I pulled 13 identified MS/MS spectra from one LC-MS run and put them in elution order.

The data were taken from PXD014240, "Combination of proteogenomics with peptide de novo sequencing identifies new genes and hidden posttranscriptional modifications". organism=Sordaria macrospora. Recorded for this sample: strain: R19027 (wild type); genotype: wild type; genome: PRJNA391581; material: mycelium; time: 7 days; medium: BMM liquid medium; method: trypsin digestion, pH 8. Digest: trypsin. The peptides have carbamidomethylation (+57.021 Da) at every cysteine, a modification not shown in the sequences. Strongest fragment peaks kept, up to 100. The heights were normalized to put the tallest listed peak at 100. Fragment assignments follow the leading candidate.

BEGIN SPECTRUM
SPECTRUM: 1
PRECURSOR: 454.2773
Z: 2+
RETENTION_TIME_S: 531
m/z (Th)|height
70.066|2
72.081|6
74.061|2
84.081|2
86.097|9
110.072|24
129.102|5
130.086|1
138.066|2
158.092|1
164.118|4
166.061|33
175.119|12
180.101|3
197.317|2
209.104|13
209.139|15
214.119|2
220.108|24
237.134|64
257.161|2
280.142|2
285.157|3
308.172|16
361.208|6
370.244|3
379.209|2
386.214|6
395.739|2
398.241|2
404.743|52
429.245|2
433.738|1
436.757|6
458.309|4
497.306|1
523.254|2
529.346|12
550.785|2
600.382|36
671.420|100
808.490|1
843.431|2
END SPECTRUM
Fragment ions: 72.081 -> imm(V); 86.097 -> imm(L/I); 110.072 -> imm(H); 158.092 -> y1-NH3; 175.119 -> y1; 209.104 -> internal-HA; 209.139 -> a2; 214.119 -> internal-AAA; 237.134 -> b2; 257.161 -> y2-NH3; 280.142 -> internal-HAA; 285.157 -> internal-AAAA; 308.172 -> b3; 370.244 -> y3-NH3; 379.209 -> b4; 404.743 -> y8^2+; 458.309 -> y4; 529.346 -> y5; 600.382 -> y6; 671.420 -> y7
Interpretation: VHAAAALVR (very high)
Molecular formula: C40H70N14O10; Error: +0.1 ppm

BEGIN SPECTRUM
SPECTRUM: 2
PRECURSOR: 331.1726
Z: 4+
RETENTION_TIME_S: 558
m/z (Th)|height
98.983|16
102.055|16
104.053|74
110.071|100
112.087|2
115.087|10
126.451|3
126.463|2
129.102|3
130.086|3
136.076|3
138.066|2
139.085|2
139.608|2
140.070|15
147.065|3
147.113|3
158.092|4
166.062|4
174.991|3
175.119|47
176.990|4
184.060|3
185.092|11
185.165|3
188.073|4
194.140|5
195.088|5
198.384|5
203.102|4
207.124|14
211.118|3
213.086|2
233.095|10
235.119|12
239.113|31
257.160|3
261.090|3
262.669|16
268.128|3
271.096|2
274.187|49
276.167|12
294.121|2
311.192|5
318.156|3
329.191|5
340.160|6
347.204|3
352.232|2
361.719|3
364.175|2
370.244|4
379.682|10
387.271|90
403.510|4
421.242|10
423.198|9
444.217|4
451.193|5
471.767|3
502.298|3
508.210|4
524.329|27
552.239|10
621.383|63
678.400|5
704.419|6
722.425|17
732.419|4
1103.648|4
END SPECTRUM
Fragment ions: 102.055 -> imm(E); 104.053 -> imm(M); 110.071 -> imm(H); 112.087 -> imm(R-NH3); 158.092 -> y1-NH3; 175.119 -> y1; 185.092 -> internal-TT-H2O; 194.140 -> y3^2+; 203.102 -> internal-TT; 207.124 -> internal-PH-CO; 211.118 -> internal-TH-CO; 233.095 -> a2; 235.119 -> internal-PH; 239.113 -> internal-TH; 257.160 -> y2-NH3; 261.090 -> b2; 262.669 -> y4^2+; 274.187 -> y2; 311.192 -> y5^2+; 340.160 -> internal-TTH; 361.719 -> y6^2+; 370.244 -> y3-NH3; 387.271 -> y3; 421.242 -> y7-H2O^2+; 471.767 -> y8-H2O^2+; 524.329 -> y4; 621.383 -> y5; 704.419 -> y6-H2O; 722.425 -> y6
Interpretation: METTHTPHLVR (very high)
Molecular formula: C56H92N18O17S; Error: +0.3 ppm

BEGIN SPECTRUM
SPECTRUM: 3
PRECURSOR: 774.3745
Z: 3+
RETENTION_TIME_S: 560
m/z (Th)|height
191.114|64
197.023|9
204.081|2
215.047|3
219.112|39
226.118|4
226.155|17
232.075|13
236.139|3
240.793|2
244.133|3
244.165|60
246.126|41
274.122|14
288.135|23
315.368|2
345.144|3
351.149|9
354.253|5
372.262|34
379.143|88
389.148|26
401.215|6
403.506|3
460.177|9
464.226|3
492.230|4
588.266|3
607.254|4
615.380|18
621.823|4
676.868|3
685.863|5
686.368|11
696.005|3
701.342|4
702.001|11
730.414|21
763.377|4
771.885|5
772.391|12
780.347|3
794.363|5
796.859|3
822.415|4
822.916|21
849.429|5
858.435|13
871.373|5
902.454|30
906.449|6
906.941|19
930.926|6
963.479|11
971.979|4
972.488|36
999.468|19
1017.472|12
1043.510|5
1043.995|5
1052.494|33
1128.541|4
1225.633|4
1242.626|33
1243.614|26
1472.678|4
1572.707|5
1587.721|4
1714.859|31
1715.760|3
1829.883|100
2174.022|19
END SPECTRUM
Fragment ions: 191.114 -> a2; 204.081 -> internal-AC-CO; 219.112 -> b2; 226.155 -> y2-H2O; 232.075 -> internal-AC; 244.165 -> y2; 246.126 -> internal-CL-CO; 274.122 -> internal-CL; 351.149 -> a3; 372.262 -> y3; 379.143 -> b3; 389.148 -> internal-CLD; 492.230 -> b4; 607.254 -> b5; 615.380 -> y5; 621.823 -> y11^2+; 676.868 -> y12-H2O^2+; 685.863 -> y12^2+; 730.414 -> y6; 763.377 -> y14-NH3^2+; 771.885 -> y14^2+; 822.415 -> y15^2+; 849.429 -> y16-NH3^2+; 902.454 -> y8; 906.449 -> y17-H2O^2+; 906.941 -> y17-NH3^2+; 963.479 -> y18-NH3^2+; 971.979 -> y18^2+; 999.468 -> y9-H2O; 1017.472 -> y9; 1043.510 -> y19-NH3^2+; 1128.541 -> y10-NH3; 1242.626 -> y11; 1714.859 -> y16; 1829.883 -> y17; 2174.022 -> y20
Interpretation: FACLDATGDKPKDGDDKDKPK (very high)
Molecular formula: C98H157N27O36S; Error: +0.5 ppm

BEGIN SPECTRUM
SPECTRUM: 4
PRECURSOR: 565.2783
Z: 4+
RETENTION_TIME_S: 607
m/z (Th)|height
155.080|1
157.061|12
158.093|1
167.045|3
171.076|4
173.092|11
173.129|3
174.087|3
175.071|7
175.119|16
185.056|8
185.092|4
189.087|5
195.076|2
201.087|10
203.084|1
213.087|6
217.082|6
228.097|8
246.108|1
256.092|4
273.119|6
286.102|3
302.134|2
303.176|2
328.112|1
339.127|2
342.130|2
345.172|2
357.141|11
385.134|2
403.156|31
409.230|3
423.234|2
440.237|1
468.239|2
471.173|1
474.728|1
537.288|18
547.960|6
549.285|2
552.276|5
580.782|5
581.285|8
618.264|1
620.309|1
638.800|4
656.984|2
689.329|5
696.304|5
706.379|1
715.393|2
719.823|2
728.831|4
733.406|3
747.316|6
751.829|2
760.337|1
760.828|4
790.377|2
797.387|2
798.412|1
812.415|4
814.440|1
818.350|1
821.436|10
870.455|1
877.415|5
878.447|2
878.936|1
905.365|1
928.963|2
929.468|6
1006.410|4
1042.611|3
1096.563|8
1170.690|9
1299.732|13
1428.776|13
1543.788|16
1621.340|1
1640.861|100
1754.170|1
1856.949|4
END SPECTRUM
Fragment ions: 158.093 -> y1-NH3; 173.092 -> internal-AE-CO; 174.087 -> a2; 175.119 -> y1; 185.056 -> b2-NH3; 185.092 -> internal-DP-CO; 189.087 -> internal-TD-CO; 201.087 -> internal-AE; 213.087 -> internal-DP; 217.082 -> internal-TD; 256.092 -> b3-NH3; 273.119 -> b3; 302.134 -> internal-AET; 328.112 -> internal-DPD; 342.130 -> internal-PDE; 385.134 -> b4-NH3; 409.230 -> y3; 471.173 -> internal-PDEE; 706.379 -> y11-NH3^2+; 812.415 -> y13-NH3^2+; 878.447 -> y14^2+; 928.963 -> y15^2+; 1042.611 -> y8; 1170.690 -> y9; 1299.732 -> y10; 1428.776 -> y11; 1543.788 -> y12; 1640.861 -> y13; 1856.949 -> y15
Interpretation: SNAETDPDEEKINHRIPHR (very high)
Molecular formula: C93H148N32O34; Error: +0.2 ppm
Looks chimeric with: TRDMGGEASTHEFTR, 3+, precursor 565.59. Ions: 423.234 -> y3; 552.276 -> y4; 618.264 -> b6; 818.350 -> b8; 877.415 -> y7

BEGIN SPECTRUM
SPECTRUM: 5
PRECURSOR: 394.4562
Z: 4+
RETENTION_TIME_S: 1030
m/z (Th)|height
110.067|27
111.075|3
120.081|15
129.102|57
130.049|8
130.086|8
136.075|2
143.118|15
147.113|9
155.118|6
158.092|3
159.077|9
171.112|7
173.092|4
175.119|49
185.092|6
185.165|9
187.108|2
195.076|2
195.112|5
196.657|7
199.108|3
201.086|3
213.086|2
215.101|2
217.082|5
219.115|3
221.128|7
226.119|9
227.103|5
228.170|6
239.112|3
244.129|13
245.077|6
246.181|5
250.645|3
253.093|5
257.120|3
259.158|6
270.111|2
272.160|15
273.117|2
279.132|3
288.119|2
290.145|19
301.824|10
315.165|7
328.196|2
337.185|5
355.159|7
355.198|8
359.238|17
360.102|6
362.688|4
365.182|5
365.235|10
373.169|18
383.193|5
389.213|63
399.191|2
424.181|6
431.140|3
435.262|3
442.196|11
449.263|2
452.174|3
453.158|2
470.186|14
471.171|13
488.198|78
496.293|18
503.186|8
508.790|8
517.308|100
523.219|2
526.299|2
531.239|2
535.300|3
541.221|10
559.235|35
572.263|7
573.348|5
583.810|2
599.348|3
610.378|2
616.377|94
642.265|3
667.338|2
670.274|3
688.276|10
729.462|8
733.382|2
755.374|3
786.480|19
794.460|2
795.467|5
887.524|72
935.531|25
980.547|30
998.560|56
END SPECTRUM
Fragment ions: 143.118 -> internal-GL-CO; 158.092 -> y1-NH3; 159.077 -> internal-TG; 171.112 -> internal-GL; 173.092 -> internal-AE-CO; 175.119 -> y1; 187.108 -> internal-VD-CO; 195.112 -> y3^2+; 201.086 -> internal-AE; 215.101 -> internal-VD; 217.082 -> internal-DE-CO; 226.119 -> b2-H2O; 227.103 -> b2-NH3; 228.170 -> internal-VK; 244.129 -> b2; 245.077 -> internal-DE; 250.645 -> y4-NH3^2+; 259.158 -> y4^2+; 272.160 -> internal-TGL; 273.117 -> y2-NH3; 288.119 -> internal-ETG; 290.145 -> y2; 355.159 -> b3-H2O; 360.102 -> internal-DED; 365.235 -> y6^2+; 373.169 -> b3; 389.213 -> y3; 431.140 -> internal-DEDA; 435.262 -> y8-H2O^2+; 470.186 -> b4-H2O; 471.171 -> b4-NH3; 488.198 -> b4; 508.790 -> y9^2+; 517.308 -> y4; 531.239 -> a5; 535.300 -> y10-H2O^2+; 541.221 -> b5-H2O; 559.235 -> b5; 599.348 -> y5-NH3; 616.377 -> y5; 670.274 -> b6-H2O; 688.276 -> b6; 729.462 -> y6; 786.480 -> y7; 887.524 -> y8; 998.560 -> y9-H2O
Interpretation: KDEDAETGLVKVDR (very high)
Molecular formula: C65H111N19O26; Error: +0.6 ppm

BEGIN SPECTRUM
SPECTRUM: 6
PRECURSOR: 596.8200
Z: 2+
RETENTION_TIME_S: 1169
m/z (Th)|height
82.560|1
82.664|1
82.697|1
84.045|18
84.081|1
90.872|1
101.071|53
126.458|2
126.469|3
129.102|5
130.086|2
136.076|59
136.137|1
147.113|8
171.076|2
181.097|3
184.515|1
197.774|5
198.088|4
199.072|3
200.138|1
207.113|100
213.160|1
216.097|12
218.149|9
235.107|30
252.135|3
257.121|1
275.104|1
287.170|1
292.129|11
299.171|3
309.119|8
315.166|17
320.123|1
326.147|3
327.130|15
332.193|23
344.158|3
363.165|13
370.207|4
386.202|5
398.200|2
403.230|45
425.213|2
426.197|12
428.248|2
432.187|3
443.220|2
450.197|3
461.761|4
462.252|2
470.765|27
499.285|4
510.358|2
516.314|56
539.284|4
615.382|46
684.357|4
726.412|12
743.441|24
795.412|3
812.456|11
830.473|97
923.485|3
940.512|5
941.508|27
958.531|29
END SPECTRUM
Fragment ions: 84.045 -> imm(Q-NH3); 84.081 -> imm(K-NH3); 101.071 -> imm(Q); 129.102 -> y1-H2O; 130.086 -> y1-NH3; 136.076 -> imm(Y); 147.113 -> y1; 198.088 -> internal-QS-H2O; 200.138 -> y2-H2O; 207.113 -> a2; 213.160 -> internal-VL; 216.097 -> internal-QS; 218.149 -> y2; 235.107 -> b2; 292.129 -> internal-YQ; 299.171 -> internal-LAN; 315.166 -> y3-NH3; 326.147 -> internal-QSQ-H2O; 332.193 -> y3; 344.158 -> internal-QSQ; 363.165 -> b3; 370.207 -> internal-LANA; 386.202 -> y4-NH3; 403.230 -> y4; 428.248 -> internal-SQVL; 432.187 -> b4-H2O; 450.197 -> b4; 470.765 -> y9-H2O^2+; 499.285 -> y5-NH3; 516.314 -> y5; 615.382 -> y6; 726.412 -> y7-NH3; 743.441 -> y7; 812.456 -> y8-H2O; 830.473 -> y8; 940.512 -> y9-H2O; 941.508 -> y9-NH3; 958.531 -> y9
Interpretation: AYQSQVLANAK (very high)
Molecular formula: C52H85N15O17; Error: +0.6 ppm

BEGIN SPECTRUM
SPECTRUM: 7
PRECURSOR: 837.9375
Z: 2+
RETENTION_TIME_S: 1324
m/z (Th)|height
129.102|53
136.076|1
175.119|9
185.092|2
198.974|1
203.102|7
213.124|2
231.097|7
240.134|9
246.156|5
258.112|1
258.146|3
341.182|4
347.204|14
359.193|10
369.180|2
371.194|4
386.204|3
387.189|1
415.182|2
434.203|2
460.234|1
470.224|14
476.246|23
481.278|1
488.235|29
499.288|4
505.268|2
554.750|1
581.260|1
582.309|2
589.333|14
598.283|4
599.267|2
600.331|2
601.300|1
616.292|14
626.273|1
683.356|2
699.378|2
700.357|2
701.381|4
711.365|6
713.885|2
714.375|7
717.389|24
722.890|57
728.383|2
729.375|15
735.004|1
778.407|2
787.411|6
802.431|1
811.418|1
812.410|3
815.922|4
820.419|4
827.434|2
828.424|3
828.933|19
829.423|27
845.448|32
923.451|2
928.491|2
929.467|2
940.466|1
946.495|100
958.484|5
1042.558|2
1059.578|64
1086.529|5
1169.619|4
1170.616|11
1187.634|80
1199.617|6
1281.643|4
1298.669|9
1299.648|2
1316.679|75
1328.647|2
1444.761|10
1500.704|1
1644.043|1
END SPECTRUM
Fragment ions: 175.119 -> y1; 203.102 -> a2; 231.097 -> b2; 240.134 -> internal-EK-H2O; 246.156 -> y2; 258.146 -> internal-EK; 341.182 -> b3-H2O; 347.204 -> y3; 359.193 -> b3; 371.194 -> internal-EQL; 386.204 -> internal-KEQ; 387.189 -> internal-EKE; 470.224 -> b4-H2O; 476.246 -> y4; 488.235 -> b4; 499.288 -> internal-KEQL; 589.333 -> y5; 598.283 -> b5-H2O; 599.267 -> b5-NH3; 616.292 -> b5; 699.378 -> y6-H2O; 700.357 -> y6-NH3; 701.381 -> a6; 711.365 -> b6-H2O; 713.885 -> y12-H2O^2+; 714.375 -> y12-NH3^2+; 717.389 -> y6; 722.890 -> y12^2+; 729.375 -> b6; 778.407 -> y13-H2O^2+; 787.411 -> y13^2+; 812.410 -> b7-H2O; 827.434 -> y7-H2O; 828.424 -> y7-NH3; 828.933 -> precursor-H2O^2+; 829.423 -> precursor-NH3^2+; 845.448 -> y7; 928.491 -> y8-H2O; 929.467 -> y8-NH3; 940.466 -> b8-H2O; 946.495 -> y8; 958.484 -> b8; 1042.558 -> y9-NH3; 1059.578 -> y9; 1169.619 -> y10-H2O; 1170.616 -> y10-NH3; 1187.634 -> y10; 1199.617 -> b10; 1298.669 -> y11-H2O; 1299.648 -> y11-NH3; 1316.679 -> y11; 1444.761 -> y12
Interpretation: TEKEQLTQQIETAR (very high)
Molecular formula: C69H119N21O27; Error: +1.2 ppm

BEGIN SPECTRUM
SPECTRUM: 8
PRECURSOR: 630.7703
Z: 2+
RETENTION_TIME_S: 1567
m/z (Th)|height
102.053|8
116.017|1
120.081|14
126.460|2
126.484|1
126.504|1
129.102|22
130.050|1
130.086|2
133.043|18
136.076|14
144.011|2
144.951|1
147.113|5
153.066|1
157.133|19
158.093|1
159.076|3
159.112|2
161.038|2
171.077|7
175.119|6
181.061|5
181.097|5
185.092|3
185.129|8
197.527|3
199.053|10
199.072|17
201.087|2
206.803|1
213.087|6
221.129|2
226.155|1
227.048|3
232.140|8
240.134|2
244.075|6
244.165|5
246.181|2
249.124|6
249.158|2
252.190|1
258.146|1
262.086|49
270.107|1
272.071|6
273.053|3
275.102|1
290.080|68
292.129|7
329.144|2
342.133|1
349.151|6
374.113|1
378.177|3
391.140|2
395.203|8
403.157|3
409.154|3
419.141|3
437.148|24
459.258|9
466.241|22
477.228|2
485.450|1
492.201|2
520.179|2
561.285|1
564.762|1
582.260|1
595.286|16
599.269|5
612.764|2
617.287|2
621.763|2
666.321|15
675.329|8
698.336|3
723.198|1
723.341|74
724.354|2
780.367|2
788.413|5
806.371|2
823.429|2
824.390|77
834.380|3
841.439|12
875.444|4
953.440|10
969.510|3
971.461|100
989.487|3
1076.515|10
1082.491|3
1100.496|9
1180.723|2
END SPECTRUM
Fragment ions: 120.081 -> imm(F); 133.043 -> a1; 136.076 -> imm(Y); 158.093 -> y1-NH3; 159.076 -> internal-TG; 175.119 -> y1; 201.087 -> internal-AE; 221.129 -> internal-FT-CO; 232.140 -> y2; 249.124 -> internal-FT; 262.086 -> a2; 272.071 -> b2-H2O; 290.080 -> b2; 292.129 -> internal-AYG; 329.144 -> internal-GAEA; 378.177 -> y3-NH3; 395.203 -> y3; 409.154 -> a3; 419.141 -> b3-H2O; 437.148 -> b3; 466.241 -> y4; 477.228 -> y9-H2O^2+; 595.286 -> y5; 621.763 -> precursor-H2O^2+; 666.321 -> y6; 723.341 -> y7; 824.390 -> y8; 953.440 -> y9-H2O; 971.461 -> y9; 1082.491 -> y10-H2O; 1100.496 -> y10
Interpretation: CEFTGAEAYGR (very high)
Molecular formula: C53H77N15O19S; Error: +1.6 ppm

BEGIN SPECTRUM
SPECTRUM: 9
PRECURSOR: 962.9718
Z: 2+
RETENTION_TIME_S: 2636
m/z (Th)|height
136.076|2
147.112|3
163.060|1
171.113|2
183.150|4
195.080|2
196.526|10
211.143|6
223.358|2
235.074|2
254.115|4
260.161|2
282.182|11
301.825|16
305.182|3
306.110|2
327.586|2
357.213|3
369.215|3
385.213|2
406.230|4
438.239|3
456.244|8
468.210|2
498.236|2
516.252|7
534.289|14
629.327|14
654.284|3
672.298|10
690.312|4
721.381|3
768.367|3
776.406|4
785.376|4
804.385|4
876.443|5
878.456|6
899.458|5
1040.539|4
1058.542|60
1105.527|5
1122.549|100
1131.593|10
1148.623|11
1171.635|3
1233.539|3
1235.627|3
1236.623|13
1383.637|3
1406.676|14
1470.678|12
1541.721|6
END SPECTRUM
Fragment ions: 147.112 -> y1; 183.150 -> internal-PL-CO; 211.143 -> internal-PL; 235.074 -> internal-SM(+15.99); 254.115 -> b3-H2O; 282.182 -> internal-PLA; 305.182 -> y3; 306.110 -> internal-ASM(+15.99); 357.213 -> a4; 369.215 -> internal-SPLA; 385.213 -> b4; 406.230 -> y4; 438.239 -> b5-H2O; 456.244 -> b5; 516.252 -> internal-PLASM(+15.99); 534.289 -> y6; 672.298 -> b7-H2O; 690.312 -> b7; 785.376 -> b8-H2O; 878.456 -> y10; 1058.542 -> y12-CH4SO; 1105.527 -> y12-NH3; 1122.549 -> y12; 1171.635 -> y13-CH4SO; 1235.627 -> y13
Interpretation: SSPLASM(+15.99)IPM(+15.99)TGSVGATGTK (high)
Molecular formula: C79H137N21O30S2; Error: +0.5 ppm

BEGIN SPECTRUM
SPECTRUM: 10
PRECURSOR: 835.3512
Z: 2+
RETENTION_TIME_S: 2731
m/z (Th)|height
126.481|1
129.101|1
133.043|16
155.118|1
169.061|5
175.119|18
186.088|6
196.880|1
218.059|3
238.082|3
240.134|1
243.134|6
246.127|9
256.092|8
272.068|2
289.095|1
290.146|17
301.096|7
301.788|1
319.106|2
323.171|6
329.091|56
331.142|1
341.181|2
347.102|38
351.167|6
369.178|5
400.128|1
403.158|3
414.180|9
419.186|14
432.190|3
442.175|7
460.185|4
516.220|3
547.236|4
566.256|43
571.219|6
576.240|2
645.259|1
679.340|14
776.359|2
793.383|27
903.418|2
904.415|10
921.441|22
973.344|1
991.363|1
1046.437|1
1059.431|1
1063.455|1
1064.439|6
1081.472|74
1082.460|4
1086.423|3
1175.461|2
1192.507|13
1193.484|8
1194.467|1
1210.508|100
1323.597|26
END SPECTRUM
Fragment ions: 133.043 -> imm(C(cam)); 169.061 -> b2-H2O; 175.119 -> y1; 218.059 -> internal-GC; 243.134 -> internal-IE; 289.095 -> internal-CQ; 290.146 -> y2; 319.106 -> a3; 329.091 -> b3-H2O; 331.142 -> internal-GCI; 347.102 -> b3; 419.186 -> y3; 432.190 -> a4; 442.175 -> b4-H2O; 460.185 -> b4; 516.220 -> internal-CQNI; 566.256 -> y4; 571.219 -> b5-H2O; 679.340 -> y5; 776.359 -> y6-NH3; 793.383 -> y6; 904.415 -> y7-NH3; 921.441 -> y7; 973.344 -> b8-H2O; 991.363 -> b8; 1063.455 -> y8-H2O; 1064.439 -> y8-NH3; 1081.472 -> y8; 1192.507 -> y9-H2O; 1193.484 -> y9-NH3; 1210.508 -> y9; 1323.597 -> y10
Interpretation: EGCIECQNIFEDR (very high)
Molecular formula: C67H104N20O26S2; Error: +0.4 ppm

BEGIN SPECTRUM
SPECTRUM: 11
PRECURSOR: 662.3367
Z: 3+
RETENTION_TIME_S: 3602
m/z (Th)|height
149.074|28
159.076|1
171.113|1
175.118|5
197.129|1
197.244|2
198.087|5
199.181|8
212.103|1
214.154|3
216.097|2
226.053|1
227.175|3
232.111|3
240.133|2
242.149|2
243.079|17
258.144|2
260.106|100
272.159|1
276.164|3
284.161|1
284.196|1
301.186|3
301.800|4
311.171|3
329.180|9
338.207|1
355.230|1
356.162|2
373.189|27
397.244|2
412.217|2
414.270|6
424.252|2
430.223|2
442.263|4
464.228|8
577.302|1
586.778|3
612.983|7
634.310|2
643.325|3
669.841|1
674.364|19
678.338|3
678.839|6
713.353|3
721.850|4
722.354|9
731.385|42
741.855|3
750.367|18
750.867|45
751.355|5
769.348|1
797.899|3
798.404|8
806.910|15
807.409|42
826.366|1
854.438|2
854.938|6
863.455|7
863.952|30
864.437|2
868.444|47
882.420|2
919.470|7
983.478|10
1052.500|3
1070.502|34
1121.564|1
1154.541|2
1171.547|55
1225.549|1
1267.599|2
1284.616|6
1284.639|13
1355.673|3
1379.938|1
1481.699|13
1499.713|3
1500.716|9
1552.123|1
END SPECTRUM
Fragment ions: 159.076 -> internal-SA; 171.113 -> internal-LG; 175.118 -> y1; 198.087 -> internal-GSA-H2O; 199.181 -> internal-IL-CO; 214.154 -> internal-QI-CO; 216.097 -> internal-GSA; 227.175 -> internal-IL; 232.111 -> a2; 240.133 -> internal-LGS-H2O; 242.149 -> internal-QI; 243.079 -> b2-NH3; 258.144 -> internal-LGS; 260.106 -> b2; 272.159 -> internal-SAL; 276.164 -> y2; 284.196 -> internal-ILG; 329.180 -> internal-LGSA; 355.230 -> internal-QIL; 356.162 -> b3-NH3; 373.189 -> b3; 464.228 -> y4; 634.310 -> y12-NH3^2+; 674.364 -> y6; 678.338 -> y13^2+; 721.850 -> y14^2+; 731.385 -> y7; 741.855 -> y15-NH3^2+; 750.367 -> y15^2+; 797.899 -> y16-H2O^2+; 798.404 -> y16-NH3^2+; 806.910 -> y16^2+; 854.438 -> y17-H2O^2+; 854.938 -> y17-NH3^2+; 863.455 -> y17^2+; 868.444 -> y8; 983.478 -> y9; 1052.500 -> y10-H2O; 1070.502 -> y10; 1171.547 -> y11; 1267.599 -> y12-NH3; 1284.639 -> y12; 1355.673 -> y13; 1481.699 -> y15-H2O; 1499.713 -> y15
Interpretation: MQILGSALTSDHGPLGMTR (very high)
Molecular formula: C83H141N25O27S2; Error: +0.6 ppm

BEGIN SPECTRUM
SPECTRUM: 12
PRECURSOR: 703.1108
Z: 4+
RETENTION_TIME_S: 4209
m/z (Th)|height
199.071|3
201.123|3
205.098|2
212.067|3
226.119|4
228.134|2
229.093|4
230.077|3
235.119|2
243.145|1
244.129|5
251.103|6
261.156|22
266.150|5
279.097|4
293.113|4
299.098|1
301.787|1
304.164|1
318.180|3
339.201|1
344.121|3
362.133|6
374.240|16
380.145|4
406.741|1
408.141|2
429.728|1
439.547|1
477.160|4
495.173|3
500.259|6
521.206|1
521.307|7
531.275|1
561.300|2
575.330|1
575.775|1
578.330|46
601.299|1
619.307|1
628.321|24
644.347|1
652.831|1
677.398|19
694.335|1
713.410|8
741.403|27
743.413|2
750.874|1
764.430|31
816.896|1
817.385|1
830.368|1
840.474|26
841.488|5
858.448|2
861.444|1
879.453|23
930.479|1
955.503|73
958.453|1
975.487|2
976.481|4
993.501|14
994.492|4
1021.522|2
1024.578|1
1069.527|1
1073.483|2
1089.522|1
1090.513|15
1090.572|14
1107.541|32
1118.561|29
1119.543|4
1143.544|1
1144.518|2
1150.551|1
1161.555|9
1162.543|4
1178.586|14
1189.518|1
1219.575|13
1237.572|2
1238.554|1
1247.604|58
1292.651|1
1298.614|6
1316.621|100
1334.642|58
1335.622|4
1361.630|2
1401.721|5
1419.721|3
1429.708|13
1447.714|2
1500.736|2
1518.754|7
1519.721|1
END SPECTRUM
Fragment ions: 243.145 -> y2-H2O; 244.129 -> y2-NH3; 261.156 -> y2; 266.150 -> internal-APP; 304.164 -> internal-VGF; 318.180 -> internal-GFL; 339.201 -> y6^2+; 344.121 -> internal-NND; 362.133 -> internal-YES-H2O; 374.240 -> y3; 380.145 -> internal-YES; 408.141 -> internal-DYE; 495.173 -> internal-DYES; 500.259 -> internal-PPAPH; 521.307 -> y4; 561.300 -> y5-NH3; 575.330 -> internal-PHQIV; 578.330 -> y5; 628.321 -> internal-PPAPHQ; 644.347 -> internal-PAPHQI; 677.398 -> y6; 750.874 -> b14-H2O^2+; 764.430 -> y7; 861.444 -> y8-H2O; 879.453 -> y8; 975.487 -> y9-H2O; 976.481 -> y9-NH3; 993.501 -> y9; 1089.522 -> y10-H2O; 1090.513 -> y10-NH3; 1107.541 -> y10; 1161.555 -> y11-NH3; 1178.586 -> y11; 1500.736 -> b14-H2O; 1518.754 -> b14
Interpretation: IAPPAPHQIVDYESLANNDSVGFLNK (high)
Molecular formula: C126H193N33O40; Error: +2.1 ppm

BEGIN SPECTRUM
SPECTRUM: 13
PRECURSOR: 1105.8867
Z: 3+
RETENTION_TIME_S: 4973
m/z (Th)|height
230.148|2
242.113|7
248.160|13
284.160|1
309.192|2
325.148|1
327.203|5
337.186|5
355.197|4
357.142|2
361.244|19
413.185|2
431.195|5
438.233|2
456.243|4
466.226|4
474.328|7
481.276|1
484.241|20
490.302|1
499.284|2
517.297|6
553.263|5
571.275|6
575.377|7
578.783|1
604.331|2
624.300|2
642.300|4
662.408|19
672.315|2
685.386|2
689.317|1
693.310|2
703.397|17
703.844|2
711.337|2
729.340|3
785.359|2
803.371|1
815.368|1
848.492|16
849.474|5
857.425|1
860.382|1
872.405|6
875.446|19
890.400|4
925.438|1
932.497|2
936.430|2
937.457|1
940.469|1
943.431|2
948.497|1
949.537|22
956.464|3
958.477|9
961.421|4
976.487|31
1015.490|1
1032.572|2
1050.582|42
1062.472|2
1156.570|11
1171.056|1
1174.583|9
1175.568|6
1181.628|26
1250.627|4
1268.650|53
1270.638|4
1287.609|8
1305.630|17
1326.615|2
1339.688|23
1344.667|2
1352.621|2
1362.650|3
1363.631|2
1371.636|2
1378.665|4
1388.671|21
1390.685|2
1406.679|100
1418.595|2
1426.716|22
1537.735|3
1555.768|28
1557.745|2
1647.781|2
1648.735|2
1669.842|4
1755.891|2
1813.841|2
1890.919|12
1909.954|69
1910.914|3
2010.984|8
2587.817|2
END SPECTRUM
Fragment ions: 230.148 -> y2-H2O; 242.113 -> internal-PGS; 248.160 -> y2; 355.197 -> internal-PGSL; 361.244 -> y3; 431.195 -> internal-TPTM; 438.233 -> b9^2+; 474.328 -> y4; 484.241 -> internal-PGSLE; 499.284 -> b5-H2O; 517.297 -> b5; 571.275 -> internal-PGSLES; 575.377 -> y5; 604.331 -> b6; 662.408 -> y6; 685.386 -> b7-H2O; 703.397 -> b7; 703.844 -> b14^2+; 848.492 -> y7; 857.425 -> b9-H2O; 875.446 -> b9; 932.497 -> y8-NH3; 948.497 -> a10; 949.537 -> y8; 958.477 -> b10-H2O; 976.487 -> b10; 1015.490 -> b21-H2O^2+; 1032.572 -> y9-H2O; 1050.582 -> y9; 1156.570 -> b12-H2O; 1174.583 -> b12; 1181.628 -> y10; 1250.627 -> y11-H2O; 1268.650 -> y11; 1287.609 -> b13-H2O; 1305.630 -> b13; 1339.688 -> y12; 1388.671 -> b14-H2O; 1406.679 -> b14; 1426.716 -> y13; 1537.735 -> y14-H2O; 1555.768 -> y14; 1647.781 -> b17; 1755.891 -> y16; 1909.954 -> y18; 2010.984 -> y19
Interpretation: KSTSLSVGDTPTMTPGSLESASMTTWSTILTK (very high)
Molecular formula: C141H235N35O52S2; Error: +3.6 ppm